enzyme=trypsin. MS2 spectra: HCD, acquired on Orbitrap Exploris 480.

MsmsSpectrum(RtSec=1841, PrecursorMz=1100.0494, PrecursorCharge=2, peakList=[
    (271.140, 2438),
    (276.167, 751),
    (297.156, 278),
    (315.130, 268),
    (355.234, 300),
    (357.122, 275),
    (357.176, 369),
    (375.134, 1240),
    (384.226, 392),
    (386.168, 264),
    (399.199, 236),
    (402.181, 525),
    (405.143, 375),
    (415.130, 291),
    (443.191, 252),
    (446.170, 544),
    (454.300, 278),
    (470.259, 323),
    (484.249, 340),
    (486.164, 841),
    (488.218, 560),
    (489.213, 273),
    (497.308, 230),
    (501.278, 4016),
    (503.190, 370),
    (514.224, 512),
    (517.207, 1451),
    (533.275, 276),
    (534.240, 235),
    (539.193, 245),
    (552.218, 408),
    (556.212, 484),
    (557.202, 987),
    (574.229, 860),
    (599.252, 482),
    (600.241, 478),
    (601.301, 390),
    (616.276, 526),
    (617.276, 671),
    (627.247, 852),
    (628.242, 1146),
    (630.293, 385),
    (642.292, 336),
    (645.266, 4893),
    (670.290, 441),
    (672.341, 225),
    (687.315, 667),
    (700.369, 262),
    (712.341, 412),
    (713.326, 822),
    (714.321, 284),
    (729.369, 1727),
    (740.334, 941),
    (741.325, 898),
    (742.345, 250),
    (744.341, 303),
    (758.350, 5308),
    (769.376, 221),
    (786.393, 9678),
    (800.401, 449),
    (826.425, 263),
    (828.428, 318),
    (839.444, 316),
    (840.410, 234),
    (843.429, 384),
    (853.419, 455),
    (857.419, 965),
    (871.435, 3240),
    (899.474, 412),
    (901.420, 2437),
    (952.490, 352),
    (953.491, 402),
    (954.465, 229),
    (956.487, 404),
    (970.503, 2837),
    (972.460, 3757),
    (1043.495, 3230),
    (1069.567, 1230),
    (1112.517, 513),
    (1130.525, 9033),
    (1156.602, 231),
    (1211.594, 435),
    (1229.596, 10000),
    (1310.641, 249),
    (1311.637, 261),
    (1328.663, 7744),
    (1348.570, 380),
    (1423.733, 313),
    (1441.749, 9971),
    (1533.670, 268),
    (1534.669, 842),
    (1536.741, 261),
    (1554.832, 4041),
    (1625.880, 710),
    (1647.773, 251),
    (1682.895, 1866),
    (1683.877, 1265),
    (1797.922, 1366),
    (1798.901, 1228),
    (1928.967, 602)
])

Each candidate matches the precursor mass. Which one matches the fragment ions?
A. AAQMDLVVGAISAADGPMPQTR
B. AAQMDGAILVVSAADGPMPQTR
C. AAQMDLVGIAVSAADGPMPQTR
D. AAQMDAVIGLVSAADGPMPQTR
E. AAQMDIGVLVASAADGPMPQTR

(B)
Number of matched b and y ions: 20 for A, 26 for B, 20 for C, 22 for D and 19 for E.

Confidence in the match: confident, 99%
Annotation:
b3: 271.140
y2: 276.167
internal AADG: 315.130
internal GAIL: 355.234
internal DGAI: 357.176
internal QMD: 375.134
b4: 402.181
internal AQMD: 446.170
y4-NH3: 484.249
a5: 489.213
y4: 501.278
b5: 517.207
b6-NH3: 557.202
b6: 574.229
a7: 617.276
b7-NH3: 628.242
b7: 645.266
y6-NH3: 712.341
y6: 729.369
b8-H2O: 740.334
b8-NH3: 741.325
b8: 758.350
y7: 786.393
b9-H2O: 853.419
b9: 871.435
y8: 901.420
b10-H2O: 952.490
b10-H2O M+1: 953.491
b10: 970.503
y9: 972.460
y10: 1043.495
b11: 1069.567
y11-H2O: 1112.517
y11: 1130.525
b12: 1156.602
y12-H2O: 1211.594
y12: 1229.596
y13-H2O: 1310.641
y13-NH3: 1311.637
y13: 1328.663
y14-H2O: 1423.733
y14: 1441.749
y15: 1554.832
y16: 1625.880
y17: 1682.895
y18: 1797.922
y19: 1928.967